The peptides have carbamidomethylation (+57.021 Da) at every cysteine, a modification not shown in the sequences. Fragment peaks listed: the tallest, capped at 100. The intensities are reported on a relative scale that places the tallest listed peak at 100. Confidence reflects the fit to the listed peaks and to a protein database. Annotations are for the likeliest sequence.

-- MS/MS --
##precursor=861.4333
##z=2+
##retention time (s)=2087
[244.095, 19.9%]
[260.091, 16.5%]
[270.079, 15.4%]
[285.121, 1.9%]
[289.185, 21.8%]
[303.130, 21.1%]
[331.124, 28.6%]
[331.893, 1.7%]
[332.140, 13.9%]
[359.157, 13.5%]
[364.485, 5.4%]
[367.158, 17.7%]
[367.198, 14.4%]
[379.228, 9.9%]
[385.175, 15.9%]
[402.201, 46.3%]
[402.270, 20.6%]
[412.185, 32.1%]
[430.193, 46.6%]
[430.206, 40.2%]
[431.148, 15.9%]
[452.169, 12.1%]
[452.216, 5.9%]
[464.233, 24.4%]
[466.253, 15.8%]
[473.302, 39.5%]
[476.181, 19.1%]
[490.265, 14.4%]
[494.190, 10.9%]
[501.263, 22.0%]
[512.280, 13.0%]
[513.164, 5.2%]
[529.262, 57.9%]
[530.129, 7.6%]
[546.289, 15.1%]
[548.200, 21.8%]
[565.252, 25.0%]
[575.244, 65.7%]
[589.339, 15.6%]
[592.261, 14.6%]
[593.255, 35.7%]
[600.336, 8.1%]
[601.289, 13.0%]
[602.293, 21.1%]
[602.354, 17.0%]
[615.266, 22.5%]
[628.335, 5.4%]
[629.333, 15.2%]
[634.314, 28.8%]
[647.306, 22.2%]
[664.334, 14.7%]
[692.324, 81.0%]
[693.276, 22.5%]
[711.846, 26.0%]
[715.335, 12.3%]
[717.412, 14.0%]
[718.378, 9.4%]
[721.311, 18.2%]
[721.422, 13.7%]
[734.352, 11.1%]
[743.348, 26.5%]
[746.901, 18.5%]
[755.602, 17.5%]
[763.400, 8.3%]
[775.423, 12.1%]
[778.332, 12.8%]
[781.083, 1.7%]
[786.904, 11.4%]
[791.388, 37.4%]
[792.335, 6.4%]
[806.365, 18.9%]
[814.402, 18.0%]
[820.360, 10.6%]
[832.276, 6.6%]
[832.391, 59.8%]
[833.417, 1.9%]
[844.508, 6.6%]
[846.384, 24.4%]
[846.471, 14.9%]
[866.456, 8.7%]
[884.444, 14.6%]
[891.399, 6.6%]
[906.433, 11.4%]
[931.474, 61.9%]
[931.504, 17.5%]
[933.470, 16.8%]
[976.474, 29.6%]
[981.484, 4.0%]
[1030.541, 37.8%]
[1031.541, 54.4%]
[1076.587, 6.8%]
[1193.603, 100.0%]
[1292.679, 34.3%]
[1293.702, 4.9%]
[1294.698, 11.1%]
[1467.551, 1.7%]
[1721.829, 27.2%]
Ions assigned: y3 +AAK at 289.185, y4 +I at 402.270, y5 +A at 473.302, y6 +E at 602.354, y8 +DD at 832.391, y9 +V at 931.474, y10 +V at 1030.541, y11 +Y at 1193.603, y12 +V at 1292.679, b3 +SDG at 260.091, b4 +A at 331.124, b5 +V at 430.193, b6 +V at 529.262, b7 +Y at 692.324, b8 +V at 791.388, y8-H2O at 814.402, b5-H2O at 412.185, a4 at 303.130, a5 at 402.201, a6 at 501.263, a7 at 664.334, a8 at 763.400
Ranked matches:
  SDGAVVYVVDDEAIAAK | confident
Modified residues: none | Calculated mass: 1720.8519 Da | Error: +0.1 ppm | Intensity explained: 41% | Bond coverage: 11 of 16 | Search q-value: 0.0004 | Taxon: Chlamydomonas reinhardtii | Neutral mass: 1720.852 Da | Order not fixed by the main ion series: S1-G3, A15-K17

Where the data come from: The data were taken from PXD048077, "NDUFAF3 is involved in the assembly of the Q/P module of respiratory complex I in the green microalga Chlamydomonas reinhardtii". In terms of species, the sample is from Chlamydomonas reinhardtii. Recorded for this sample: material: purified mitochondria; extract: immunoprecipitation eluate. Digest: trypsin. Instrument for these spectra: Q Exactive.